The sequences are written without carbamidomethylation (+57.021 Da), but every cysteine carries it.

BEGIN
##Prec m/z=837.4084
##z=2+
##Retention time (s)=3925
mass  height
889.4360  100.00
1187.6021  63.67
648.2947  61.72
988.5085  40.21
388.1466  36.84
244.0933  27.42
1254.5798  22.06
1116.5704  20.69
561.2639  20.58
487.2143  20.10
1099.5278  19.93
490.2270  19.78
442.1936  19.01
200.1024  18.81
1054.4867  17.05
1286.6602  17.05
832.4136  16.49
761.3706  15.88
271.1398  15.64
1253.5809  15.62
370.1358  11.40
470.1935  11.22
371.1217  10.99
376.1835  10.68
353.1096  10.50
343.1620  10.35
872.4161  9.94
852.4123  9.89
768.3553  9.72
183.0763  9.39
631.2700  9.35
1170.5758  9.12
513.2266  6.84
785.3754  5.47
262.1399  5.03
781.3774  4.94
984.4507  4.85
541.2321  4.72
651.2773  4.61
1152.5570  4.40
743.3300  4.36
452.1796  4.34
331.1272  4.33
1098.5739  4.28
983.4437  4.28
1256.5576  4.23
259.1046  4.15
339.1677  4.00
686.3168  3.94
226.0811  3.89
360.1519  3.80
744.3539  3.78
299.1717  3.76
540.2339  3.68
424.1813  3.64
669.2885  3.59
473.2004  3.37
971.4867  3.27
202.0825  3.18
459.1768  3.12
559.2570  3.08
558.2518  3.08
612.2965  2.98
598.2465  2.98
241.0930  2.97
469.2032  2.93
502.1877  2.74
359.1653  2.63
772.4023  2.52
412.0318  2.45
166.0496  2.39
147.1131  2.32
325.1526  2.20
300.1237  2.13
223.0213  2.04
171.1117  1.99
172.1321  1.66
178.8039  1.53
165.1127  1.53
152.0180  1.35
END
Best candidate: GSNEVAQVGAISANNDK, probability 99%
Modifications: none
Theoretical neutral mass: 1672.8016 Da
Source protein: Chaperonin GroEL (groEL, Q6MRI1)
Residues: 139-155
Protein's organism: Bdellovibrio bacteriovorus
Identified fragments: y1+ 147.1131 | y2+ 262.1399 | y3+ 376.1835 | y4+ 490.2270 | y5+ 561.2639 | y6+ 648.2947 | y7+ 761.3706 | y8+ 832.4136 | y9+ 889.4360 | y10+ 988.5085 | y11+ 1116.5704 | y12+ 1187.6021 | y13+ 1286.6602 | b3+ 259.1046 | b4+ 388.1466 | b5+ 487.2143 | b6+ 558.2518 | b7+ 686.3168 | b8+ 785.3754 | y4-NH3+ 473.2004 | y6-NH3+ 631.2700 | y7-NH3+ 744.3539 | y9-NH3+ 872.4161 | y10-NH3+ 971.4867 | y11-NH3+ 1099.5278 | y12-NH3+ 1170.5758 | b3-H2O+ 241.0930 | b4-H2O+ 370.1358 | b4-NH3+ 371.1217 | b5-H2O+ 469.2032 | b5-NH3+ 470.1935 | b6-H2O+ 540.2339 | b6-NH3+ 541.2321 | b7-NH3+ 669.2885 | b8-NH3+ 768.3553 | a4+ 360.1519 | int VA 171.1117 | int AQ 200.1024 | int SN 202.0825 | int NE-H2O 226.0811 | int NE 244.0933 | int VAQ 299.1717 | int NEV-H2O 325.1526 | int SNE 331.1272 | int NEV 343.1620

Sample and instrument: Protein digestion was performed with trypsin. Fragmentation = HCD.